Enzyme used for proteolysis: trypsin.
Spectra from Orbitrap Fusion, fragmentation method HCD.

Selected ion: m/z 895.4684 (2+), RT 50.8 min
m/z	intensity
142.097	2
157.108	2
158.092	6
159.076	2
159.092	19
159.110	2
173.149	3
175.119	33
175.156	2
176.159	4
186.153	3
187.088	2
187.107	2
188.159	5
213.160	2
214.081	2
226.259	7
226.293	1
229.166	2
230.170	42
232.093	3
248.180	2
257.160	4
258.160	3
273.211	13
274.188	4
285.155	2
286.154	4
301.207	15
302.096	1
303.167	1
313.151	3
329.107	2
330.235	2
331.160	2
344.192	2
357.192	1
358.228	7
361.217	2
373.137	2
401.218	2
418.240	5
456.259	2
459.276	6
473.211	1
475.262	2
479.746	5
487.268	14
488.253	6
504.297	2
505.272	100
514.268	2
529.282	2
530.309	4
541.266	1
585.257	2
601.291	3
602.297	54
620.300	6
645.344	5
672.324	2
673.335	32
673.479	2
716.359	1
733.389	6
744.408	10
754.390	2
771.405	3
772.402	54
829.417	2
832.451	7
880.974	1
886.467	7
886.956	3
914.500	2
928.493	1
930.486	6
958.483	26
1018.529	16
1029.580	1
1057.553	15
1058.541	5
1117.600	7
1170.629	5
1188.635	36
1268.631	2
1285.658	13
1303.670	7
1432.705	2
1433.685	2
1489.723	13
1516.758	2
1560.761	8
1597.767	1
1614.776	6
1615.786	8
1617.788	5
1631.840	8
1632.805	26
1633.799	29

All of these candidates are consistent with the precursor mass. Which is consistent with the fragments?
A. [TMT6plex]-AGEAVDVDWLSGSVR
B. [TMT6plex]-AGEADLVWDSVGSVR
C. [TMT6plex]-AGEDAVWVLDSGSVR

C, sequence [TMT6plex]-AGEDAVWVLDSGSVR.

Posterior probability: 0.99
Marked peaks: y1-H2O+ = 157.108, y1-NH3+ = 158.092, immonium W = 159.092, y1+ = 175.119, internal SV = 187.107, internal VL = 213.160, internal SGS-H2O = 214.081, cleaved tag = 230.170, internal SGS = 232.093, y2-NH3+ = 257.160, internal VW-CO = 258.160, a1+ = 273.211, y2+ = 274.188, internal VW = 286.154, b1+ = 301.207, internal GED = 302.096, a2+ = 330.235, internal SGSV = 331.160, y3-NH3+ = 344.192, internal AVW = 357.192, b2+ = 358.228, y3+ = 361.217, internal GEDA = 373.137, y4-NH3+ = 401.218, y4+ = 418.240, internal AVWV = 456.259, a3+ = 459.276, b3+ = 487.268, y5+ = 505.272, internal WVLD = 514.268, b4+ = 602.297, y6+ = 620.300, a5+ = 645.344, b5+ = 673.335, y7-NH3+ = 716.359, y7+ = 733.389, a6+ = 744.408, b6-H2O+ = 754.390, b6+ = 772.402, y8+ = 832.451, precursor-H2O++ = 886.467, precursor-NH3++ = 886.956, a7+ = 930.486, b7+ = 958.483, y9+ = 1018.529, b8+ = 1057.553, y10+ = 1117.600, b9+ = 1170.629, y11+ = 1188.635, b10+ = 1285.658, y12+ = 1303.670, y13+ = 1432.705, y14+ = 1489.723, b13+ = 1516.758